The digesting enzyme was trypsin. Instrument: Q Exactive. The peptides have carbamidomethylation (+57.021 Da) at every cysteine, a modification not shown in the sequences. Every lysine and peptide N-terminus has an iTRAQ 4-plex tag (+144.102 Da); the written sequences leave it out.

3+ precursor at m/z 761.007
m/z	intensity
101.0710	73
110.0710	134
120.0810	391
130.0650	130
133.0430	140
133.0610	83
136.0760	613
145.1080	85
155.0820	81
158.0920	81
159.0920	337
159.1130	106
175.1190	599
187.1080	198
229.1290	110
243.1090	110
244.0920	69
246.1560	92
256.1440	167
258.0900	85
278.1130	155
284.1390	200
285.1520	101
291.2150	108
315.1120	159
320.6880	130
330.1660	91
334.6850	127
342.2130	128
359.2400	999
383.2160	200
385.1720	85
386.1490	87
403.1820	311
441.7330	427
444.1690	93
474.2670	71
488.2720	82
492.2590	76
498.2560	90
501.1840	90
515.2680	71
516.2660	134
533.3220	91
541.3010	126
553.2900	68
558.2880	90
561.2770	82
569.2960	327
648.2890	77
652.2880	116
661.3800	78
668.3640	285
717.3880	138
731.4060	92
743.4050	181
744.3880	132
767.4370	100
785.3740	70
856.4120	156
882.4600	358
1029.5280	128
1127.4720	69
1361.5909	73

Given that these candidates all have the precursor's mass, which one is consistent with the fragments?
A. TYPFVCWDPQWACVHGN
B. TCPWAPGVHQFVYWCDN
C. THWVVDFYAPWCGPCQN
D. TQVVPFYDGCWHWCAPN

Choice C, THWVVDFYAPWCGPCQN.

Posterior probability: 0.99
Ion assignments: 101.0710: imm. Q; 110.0710: imm. H; 120.0810: imm. F; 133.0430: imm. C(cam); 133.0610: y1+; 136.0760: imm. Y; 145.1080: cleaved tag; 159.0920: imm. W; 243.1090: y2-H2O+; 244.0920: y2-NH3+; 246.1560: b1+; 285.1520: b3++; 315.1120: int CGP; 334.6850: b4++; 383.2160: b2+; 386.1490: int PCQ; 441.7330: b6++; 444.1690: int PWC; 515.2680: b7++; 541.3010: a3+; 569.2960: b3+; 668.3640: b4+; 767.4370: b5+; 882.4600: b6+; 1029.5280: b7+